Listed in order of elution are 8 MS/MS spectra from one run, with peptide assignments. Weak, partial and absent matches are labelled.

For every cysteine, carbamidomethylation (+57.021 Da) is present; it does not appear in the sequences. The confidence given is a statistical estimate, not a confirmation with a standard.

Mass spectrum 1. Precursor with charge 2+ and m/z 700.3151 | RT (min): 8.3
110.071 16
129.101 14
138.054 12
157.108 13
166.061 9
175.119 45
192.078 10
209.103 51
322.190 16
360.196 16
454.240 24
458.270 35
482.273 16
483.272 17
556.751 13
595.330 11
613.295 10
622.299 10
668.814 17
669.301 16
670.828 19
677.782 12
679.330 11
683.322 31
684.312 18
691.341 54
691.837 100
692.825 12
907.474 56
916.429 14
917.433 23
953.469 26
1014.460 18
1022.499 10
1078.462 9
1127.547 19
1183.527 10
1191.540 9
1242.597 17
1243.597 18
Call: none found

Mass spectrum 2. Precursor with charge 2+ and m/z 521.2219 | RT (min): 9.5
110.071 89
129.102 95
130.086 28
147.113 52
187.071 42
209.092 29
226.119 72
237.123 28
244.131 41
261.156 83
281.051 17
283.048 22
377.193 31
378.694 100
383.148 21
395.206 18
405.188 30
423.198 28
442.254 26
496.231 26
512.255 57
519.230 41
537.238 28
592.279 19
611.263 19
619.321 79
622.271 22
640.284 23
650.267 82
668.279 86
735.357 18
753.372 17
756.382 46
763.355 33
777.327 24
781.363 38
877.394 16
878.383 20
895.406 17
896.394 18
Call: TYGDAAAGCR
Reliability: 45%
Marked peaks: 237.123 (a2), 650.267 (b7), 777.327 (y8)
Likely co-fragmented peptide: EGVHGGMINK (2+), giving 147.113 (y1), 187.071 (b2), 261.156 (y2), 423.198 (b4), 537.238 (b6), 619.321 (y6), 668.279 (b7), 756.382 (y7), 781.363 (b8), 895.406 (b9)

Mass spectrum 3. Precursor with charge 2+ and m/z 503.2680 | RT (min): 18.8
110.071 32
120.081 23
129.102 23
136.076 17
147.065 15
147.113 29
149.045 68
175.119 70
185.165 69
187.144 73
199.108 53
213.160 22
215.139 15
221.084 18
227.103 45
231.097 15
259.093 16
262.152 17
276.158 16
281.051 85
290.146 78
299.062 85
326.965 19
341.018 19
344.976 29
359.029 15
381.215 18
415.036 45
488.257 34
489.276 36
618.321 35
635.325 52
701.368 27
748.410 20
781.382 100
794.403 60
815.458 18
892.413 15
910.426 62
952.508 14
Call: KEITFPDR
Reliability: 60%
Marked peaks: 120.081 (imm(F)), 175.119 (y1), 290.146 (y2), 635.325 (y5), 748.410 (y6)

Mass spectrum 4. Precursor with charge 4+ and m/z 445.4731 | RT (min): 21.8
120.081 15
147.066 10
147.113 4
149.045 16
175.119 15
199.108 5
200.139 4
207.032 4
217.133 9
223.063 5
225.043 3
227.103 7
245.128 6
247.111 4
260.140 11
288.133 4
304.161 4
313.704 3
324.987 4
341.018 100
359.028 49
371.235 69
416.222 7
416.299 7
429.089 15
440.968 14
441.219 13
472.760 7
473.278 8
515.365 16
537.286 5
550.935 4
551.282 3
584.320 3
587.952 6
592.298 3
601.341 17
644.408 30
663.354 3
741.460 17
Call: QYREEELLREEER
Reliability: 90%
Modified residues: none
Formula: C74H119N23O28
Explained intensity: 13%
Bonds covered: 6 of 12
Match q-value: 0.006
Marked peaks: 175.119 (y1), 304.161 (y2), 416.222 (y6^2+), 440.968 (precursor-18^4+), 441.219 (precursor-17^4+), 472.760 (y7^2+), 537.286 (y8^2+), 550.935 (y12^3+)
Likely co-fragmented peptide: FPEVLKR (2+), giving 245.128 (b2), 416.299 (y3), 515.365 (y4), 644.408 (y5), 741.460 (y6)

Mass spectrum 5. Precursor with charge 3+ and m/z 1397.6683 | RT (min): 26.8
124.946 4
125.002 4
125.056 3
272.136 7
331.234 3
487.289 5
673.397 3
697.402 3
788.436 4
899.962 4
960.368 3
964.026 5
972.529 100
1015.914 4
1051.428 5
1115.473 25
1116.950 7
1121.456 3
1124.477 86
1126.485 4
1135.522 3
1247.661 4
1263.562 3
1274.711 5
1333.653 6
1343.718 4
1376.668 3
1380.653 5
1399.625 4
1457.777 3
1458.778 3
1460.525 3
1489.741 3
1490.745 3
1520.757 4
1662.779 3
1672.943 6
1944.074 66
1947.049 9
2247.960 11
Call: not identified

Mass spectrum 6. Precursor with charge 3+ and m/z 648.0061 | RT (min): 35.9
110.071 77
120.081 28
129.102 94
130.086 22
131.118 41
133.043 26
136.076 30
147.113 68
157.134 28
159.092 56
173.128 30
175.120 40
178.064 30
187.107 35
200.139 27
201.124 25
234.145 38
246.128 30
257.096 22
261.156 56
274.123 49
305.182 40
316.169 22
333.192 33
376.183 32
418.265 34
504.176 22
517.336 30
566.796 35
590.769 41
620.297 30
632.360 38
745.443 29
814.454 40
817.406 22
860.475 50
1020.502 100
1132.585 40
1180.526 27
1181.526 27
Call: no reliable match
Several fragments fit a peptide of similar m/z: ICCDLDVLASK (2+), giving 147.113 (y1), 234.145 (y2), 274.123 (b2), 305.182 (y3), 418.265 (y4), 517.336 (y5), 632.360 (y6), 745.443 (y7), 860.475 (y8), 1020.502 (y9), 1180.526 (y10)

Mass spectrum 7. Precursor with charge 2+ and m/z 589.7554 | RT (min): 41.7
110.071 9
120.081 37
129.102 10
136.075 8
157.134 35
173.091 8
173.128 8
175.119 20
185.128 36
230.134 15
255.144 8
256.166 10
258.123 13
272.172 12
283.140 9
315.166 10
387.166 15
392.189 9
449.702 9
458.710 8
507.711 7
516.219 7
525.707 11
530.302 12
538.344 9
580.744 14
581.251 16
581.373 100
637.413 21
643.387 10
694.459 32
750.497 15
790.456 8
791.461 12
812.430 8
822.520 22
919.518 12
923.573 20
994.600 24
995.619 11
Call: unidentified
Several fragments fit a peptide of similar m/z: ALATQLPVLPR (2+), giving 175.119 (y1), 185.128 (b2), 256.166 (b3), 272.172 (y2), 581.373 (y5), 694.459 (y6), 822.520 (y7), 923.573 (y8), 994.600 (y9)

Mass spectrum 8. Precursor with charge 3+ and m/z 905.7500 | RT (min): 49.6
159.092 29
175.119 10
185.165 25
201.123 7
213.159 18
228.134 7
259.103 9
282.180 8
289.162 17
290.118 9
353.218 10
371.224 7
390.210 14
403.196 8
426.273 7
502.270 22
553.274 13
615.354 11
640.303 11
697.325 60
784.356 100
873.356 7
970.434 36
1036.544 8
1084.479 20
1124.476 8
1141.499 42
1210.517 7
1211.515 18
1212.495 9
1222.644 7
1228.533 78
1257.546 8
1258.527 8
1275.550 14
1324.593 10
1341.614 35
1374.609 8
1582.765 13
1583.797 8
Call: no peptide assigned

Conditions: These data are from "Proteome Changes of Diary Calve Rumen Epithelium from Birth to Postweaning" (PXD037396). Source species: Bos taurus. Rumen epithelium ground in liquid nitrogen, lysed in urea buffer, reduced, alkylated, acetone precipitated, trypsin digested and C18 desalted. Label-free nanoLC-MS/MS on a C18 column with a Q Exactive HF, data-dependent top-40 HCD. Conditions of this sample: strain: Holstein; material: rumen epithelium. Digest: trypsin. The fragmentation method was HCD, and the measurements were made on Q Exactive HF.